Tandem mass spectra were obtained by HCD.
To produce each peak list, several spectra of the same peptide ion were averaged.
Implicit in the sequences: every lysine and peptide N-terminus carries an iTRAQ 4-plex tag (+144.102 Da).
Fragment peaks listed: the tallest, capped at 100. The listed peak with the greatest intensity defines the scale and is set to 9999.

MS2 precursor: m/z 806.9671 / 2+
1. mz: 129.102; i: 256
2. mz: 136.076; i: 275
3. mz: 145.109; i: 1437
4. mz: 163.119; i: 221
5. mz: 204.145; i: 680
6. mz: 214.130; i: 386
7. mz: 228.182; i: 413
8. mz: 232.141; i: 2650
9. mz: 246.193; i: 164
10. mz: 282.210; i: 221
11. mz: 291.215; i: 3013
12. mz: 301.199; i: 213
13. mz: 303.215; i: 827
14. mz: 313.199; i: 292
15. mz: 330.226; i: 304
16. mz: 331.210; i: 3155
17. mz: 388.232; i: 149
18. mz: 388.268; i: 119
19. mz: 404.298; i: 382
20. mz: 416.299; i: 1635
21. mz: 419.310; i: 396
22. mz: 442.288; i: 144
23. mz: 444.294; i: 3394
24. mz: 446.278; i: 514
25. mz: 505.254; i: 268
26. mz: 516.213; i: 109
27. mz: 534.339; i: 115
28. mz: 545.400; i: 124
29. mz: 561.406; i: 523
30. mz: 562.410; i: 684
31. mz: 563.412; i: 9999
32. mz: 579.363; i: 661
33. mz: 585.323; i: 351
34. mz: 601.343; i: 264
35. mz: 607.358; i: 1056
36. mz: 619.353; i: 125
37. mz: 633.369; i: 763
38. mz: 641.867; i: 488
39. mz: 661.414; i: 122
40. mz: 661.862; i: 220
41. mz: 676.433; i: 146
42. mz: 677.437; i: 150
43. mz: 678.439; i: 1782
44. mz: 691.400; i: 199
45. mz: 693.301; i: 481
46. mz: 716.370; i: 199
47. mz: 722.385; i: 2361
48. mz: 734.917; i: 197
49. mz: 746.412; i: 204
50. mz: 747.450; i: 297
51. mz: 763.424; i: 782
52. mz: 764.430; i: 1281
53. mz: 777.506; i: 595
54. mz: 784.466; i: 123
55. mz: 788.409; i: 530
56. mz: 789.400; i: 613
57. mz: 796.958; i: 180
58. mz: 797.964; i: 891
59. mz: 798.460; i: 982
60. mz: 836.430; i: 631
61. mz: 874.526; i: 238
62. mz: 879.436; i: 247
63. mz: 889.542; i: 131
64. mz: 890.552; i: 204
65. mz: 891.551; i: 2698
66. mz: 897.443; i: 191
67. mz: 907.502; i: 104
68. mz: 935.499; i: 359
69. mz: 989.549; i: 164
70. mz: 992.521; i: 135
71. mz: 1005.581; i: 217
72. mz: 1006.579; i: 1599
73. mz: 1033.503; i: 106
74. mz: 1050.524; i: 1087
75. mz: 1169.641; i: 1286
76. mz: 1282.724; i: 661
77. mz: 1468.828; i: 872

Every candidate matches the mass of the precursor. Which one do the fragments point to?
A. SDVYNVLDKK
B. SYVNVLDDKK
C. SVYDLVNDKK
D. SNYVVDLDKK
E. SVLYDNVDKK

SVLYDNVDKK, labeled E. b and y ion matches: 8 for A, 9 for B, 14 for C, 9 for D and 21 for E.

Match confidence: secure, 99%
Ions assigned: imm Y at 136.08; whole tag at 145.11; a1 at 204.15; b1 at 232.14; y1 at 291.22; a2 at 303.22; b2-H2O at 313.20; b2 at 331.21; internal DK at 388.23; a3 at 416.30; b3 at 444.29; y5++ at 446.28; y2-H2O at 545.40; y2 at 563.41; a4 at 579.36; y7++ at 585.32; internal NVDK at 601.34; b4 at 607.36; y8++ at 641.87; y3-NH3 at 661.41; b9++ at 661.86; y3 at 678.44; y9++ at 691.40; b5 at 722.39; y4 at 777.51; prec-H2O++ at 797.96; prec-NH3++ at 798.46; b6 at 836.43; y5-NH3 at 874.53; y5 at 891.55; a7 at 907.50; b7 at 935.50; y6-NH3 at 989.55; y6 at 1006.58; b8-NH3 at 1033.50; b8 at 1050.52; y7 at 1169.64; y8 at 1282.72